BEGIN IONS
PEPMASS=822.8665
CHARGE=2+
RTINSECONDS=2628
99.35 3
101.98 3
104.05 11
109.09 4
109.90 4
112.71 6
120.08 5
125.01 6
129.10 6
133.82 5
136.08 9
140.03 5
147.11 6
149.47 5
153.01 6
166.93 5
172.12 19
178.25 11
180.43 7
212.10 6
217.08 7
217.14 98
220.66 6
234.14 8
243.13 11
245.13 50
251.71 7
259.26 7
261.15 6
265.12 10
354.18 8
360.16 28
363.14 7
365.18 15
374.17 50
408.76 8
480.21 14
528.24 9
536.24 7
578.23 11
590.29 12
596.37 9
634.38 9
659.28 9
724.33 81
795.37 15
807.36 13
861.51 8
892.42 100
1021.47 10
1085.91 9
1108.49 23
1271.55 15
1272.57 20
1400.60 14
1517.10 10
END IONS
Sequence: MLEYSEPAPFDMSK
Certainty: very strong, 99%
Mods: none | Molecular formula: C73H109N15O24S2 | Theoretical neutral mass: 1643.7211 Da | Explained intensity: 70% | Cleavages seen: 11 of 13 | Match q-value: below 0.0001 | Stretches of unproven order: M1-L2, P9-F10
Fragment matches: {"immonium M": 104.05, "immonium F": 120.08, "y1-H2O": 129.10, "immonium Y": 136.08, "y1": 147.11, "internal SE": 217.08, "a2": 217.14, "y2": 234.14, "internal LE": 243.13, "b2": 245.13, "internal PFD": 360.16, "y3": 365.18, "b3": 374.17, "y4": 480.21, "internal PAPFD": 528.24, "internal PFDMS": 578.23, "internal PAPFDM": 659.28, "y6": 724.33, "y7": 795.37, "y8": 892.42, "y9": 1021.47, "y10": 1108.49, "y11": 1271.55, "y12": 1400.60}

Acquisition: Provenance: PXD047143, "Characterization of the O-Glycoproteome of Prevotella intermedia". The sample was sourced from Prevotella intermedia ATCC 25611 = DSM 20706. Digestion was done with trypsin. MS/MS acquired on Orbitrap Fusion Lumos.